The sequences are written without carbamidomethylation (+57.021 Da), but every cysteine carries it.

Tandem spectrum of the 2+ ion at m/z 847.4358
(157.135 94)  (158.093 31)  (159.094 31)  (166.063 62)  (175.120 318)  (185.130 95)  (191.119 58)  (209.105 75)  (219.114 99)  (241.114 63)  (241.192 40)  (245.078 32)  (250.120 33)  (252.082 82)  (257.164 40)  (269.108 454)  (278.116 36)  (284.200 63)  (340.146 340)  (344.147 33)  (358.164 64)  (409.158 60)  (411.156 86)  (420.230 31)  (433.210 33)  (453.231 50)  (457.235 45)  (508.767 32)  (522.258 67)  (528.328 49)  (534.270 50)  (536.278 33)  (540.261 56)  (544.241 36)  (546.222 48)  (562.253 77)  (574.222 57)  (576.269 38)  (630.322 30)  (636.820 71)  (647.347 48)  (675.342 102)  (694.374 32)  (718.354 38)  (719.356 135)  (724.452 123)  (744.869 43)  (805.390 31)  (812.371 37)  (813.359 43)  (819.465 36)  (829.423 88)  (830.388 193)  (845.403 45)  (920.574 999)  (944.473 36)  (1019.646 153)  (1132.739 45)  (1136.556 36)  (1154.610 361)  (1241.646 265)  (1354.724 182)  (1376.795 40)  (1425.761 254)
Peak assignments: {"b2": 269.108, "y9": 1154.610, "b3": 340.146, "y1": 175.120, "y10": 1241.646, "y12": 1425.761, "y11": 1354.724, "int. AL": 185.130, "int. AL-CO": 157.135, "int. HA": 209.105, "b5-H2O": 522.258, "a2": 241.114, "int. YMN": 409.158, "b5": 540.261, "y4-NH3": 534.270, "b4": 453.231, "y6": 845.403, "y2-NH3": 257.164, "y7": 944.473, "int. NY": 278.116, "int. NY-CO": 250.120, "y3-NH3": 420.230, "y1-NH3": 158.093}
Peptide: MHALSPIVYMNYVR [99%]
Mass error: +5.3 ppm; Matched intensity: 47%; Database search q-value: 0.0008; From protein: Egg-specific protein (693022, Q17219); Position in protein: 351-364; Organism: Bombyx mori; Neutral mass: 1692.857 Da; Residues whose order the peaks leave open: M1-H2, P6-I7, Y9-V13

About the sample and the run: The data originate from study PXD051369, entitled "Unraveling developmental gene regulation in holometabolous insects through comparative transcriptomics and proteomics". Sample source (organism): Bombyx mori. Sample conditions: material: whole animal; time: egg, freshly laid (white); stage: egg. Enzyme used for proteolysis: trypsin. Instrument: Orbitrap Exploris 480, HCD.